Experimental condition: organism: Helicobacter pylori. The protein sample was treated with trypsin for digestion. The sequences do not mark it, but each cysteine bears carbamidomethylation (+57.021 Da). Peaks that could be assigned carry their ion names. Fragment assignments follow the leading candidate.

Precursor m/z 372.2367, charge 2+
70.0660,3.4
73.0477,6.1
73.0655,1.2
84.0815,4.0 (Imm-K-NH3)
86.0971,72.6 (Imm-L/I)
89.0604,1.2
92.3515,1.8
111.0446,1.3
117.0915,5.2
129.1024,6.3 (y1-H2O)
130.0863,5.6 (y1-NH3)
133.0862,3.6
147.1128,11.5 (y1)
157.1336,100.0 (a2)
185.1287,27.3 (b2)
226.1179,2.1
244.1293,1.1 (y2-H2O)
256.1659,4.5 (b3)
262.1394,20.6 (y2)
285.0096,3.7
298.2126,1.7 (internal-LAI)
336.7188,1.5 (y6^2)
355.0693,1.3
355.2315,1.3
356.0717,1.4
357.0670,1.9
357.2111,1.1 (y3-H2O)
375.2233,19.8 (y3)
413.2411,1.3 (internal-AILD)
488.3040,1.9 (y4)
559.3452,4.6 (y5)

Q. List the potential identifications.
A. ALAILDK
Est. probability: 0.99

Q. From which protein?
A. PorA subunit of pyruvate:flavodoxin oxidoreductase (porA, O68223, Helicobacter pylori), residues 322 to 328 (other genes whose proteins hold it: 26).

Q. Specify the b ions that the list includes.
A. b2 and b3.